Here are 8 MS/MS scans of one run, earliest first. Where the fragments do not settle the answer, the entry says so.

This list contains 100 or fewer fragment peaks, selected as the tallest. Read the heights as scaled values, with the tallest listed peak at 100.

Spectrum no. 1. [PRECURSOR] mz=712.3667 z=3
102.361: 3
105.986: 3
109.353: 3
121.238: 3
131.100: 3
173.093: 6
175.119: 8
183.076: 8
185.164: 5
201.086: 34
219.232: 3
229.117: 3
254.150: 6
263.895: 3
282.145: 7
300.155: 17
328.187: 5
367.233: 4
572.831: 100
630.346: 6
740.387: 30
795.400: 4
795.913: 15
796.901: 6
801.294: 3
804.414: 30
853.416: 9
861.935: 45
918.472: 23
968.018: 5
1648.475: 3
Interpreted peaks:
175.12,y1
572.83,y10 2+
630.35,y11 2+
740.39,y13 2+
804.41,y14 2+
861.94,y15 2+
918.47,y16 2+
201.09,b2
300.16,b3
853.42,y15-NH3 2+
183.08,b2-H2O
282.15,b3-H2O
173.09,a2
229.12,int. ID
328.19,int. VID
Interpretation: EAVIDQGYDPSYGARPLKR
Match probability: 90%
Runners-up: nothing close
PTMs: none
Elemental formula: C94H147N27O30
Order taken from the database: E1-A2, G7-Y8, P10-K18

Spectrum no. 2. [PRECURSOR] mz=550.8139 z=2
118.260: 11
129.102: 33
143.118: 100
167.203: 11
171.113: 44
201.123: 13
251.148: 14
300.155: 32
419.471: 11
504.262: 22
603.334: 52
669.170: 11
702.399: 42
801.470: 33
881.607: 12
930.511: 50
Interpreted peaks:
504.26,y4
603.33,y5
702.40,y6
801.47,y7
930.51,y8
171.11,b2
300.16,b3
129.10,y1-H2O
143.12,a2
Interpretation: AVEVVVDELK
Match probability: 99%
Runners-up: nothing close
PTMs: none
Elemental formula: C49H85N11O17
Order taken from the database: A1-V2, D7-K10

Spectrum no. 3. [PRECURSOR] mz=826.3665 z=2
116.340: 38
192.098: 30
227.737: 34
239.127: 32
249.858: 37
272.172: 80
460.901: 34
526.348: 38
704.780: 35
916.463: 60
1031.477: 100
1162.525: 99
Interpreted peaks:
272.17,y2
916.46,y8
1031.48,y9
1162.53,y10
Interpretation: ASTTEMDECDVVVPR
Match probability: 90%
Runners-up: nothing close
PTMs: none
Elemental formula: C66H110N18O27S2
Order taken from the database: A1-E5, E8-V13, P14-R15

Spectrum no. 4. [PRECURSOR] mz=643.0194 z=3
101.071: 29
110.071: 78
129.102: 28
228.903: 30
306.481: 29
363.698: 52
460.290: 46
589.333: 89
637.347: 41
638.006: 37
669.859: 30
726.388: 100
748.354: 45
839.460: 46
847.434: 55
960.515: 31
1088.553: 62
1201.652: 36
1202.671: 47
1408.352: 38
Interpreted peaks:
460.29,y4
589.33,y5
726.39,y6
363.70,y6 2+
839.46,y7
748.35,b6
847.43,b7
960.52,b8
1088.55,b9
1201.65,b10
669.86,b11 2+
637.35,precursor-NH3 3+
101.07,imm. Q
110.07,imm. H
Interpretation: FISREDVLQIHEATLR
Match probability: 90%
Runners-up: nothing close
PTMs: none
Elemental formula: C85H139N25O26
Order taken from the database: F1-D6, A13-R16

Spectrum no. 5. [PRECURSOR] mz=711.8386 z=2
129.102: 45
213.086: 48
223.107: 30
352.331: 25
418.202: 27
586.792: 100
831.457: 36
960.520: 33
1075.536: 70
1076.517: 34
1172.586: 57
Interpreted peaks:
831.46,y7
1075.54,y9
1172.59,y10
586.79,y10 2+
223.11,a2
213.09,int. PD
Interpretation: YSPDETLEDVVR
Match probability: 90%
Runners-up: nothing close
PTMs: none
Elemental formula: C61H95N15O24
Order taken from the database: Y1-S2, D4-E5, T6-R12

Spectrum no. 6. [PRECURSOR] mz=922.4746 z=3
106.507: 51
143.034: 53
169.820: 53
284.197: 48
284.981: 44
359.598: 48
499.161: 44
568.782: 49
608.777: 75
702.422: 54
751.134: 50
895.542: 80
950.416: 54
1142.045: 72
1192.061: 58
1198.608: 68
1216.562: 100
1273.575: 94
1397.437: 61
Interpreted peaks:
1216.56,y11
608.78,y11 2+
1273.58,y12
1192.06,y22 2+
284.20,b3
568.78,b11-NH3 2+
Interpretation: GILVTPTYHGNLLIGPDAVNDESVDR
Match probability: 60%
Runners-up: another sequence or form, 40%

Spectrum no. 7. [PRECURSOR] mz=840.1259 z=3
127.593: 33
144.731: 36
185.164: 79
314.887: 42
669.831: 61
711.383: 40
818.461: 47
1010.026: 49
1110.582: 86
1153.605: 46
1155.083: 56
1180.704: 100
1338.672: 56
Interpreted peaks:
818.46,y8
1110.58,y10
1338.67,y12
669.83,y12 2+
1010.03,y19 2+
1153.61,y22 2+
1180.70,b12
185.16,a2
Interpretation: VLSTVGRPVGTLPMYETLSVAEAK
Match probability: 60%
Runners-up: another sequence or form, 40%

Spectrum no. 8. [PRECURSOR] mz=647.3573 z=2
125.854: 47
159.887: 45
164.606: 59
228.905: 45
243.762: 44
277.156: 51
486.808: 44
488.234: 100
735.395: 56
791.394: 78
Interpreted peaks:
488.23,y4
791.39,y7
277.16,b2
Interpretation: YIILFGVPDEK
Match probability: 90%
Runners-up: nothing close
PTMs: none
Elemental formula: C63H96N12O17
Order taken from the database: Y1-I2, F5-V7, P8-K11

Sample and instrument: This one is from Eubacterium maltosivorans. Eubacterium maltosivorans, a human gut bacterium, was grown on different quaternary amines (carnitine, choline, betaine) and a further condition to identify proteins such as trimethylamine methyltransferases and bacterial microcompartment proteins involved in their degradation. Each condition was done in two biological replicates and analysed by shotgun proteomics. Sample details: material: cells; medium: basal medium with 2.5 g/L peptone and 2.5 g/L yeast extract; treatment: carnitine; dose: 20 mM; time: late exponential phase. Digestion enzyme: trypsin. Measured on Orbitrap Exploris 480 (HCD).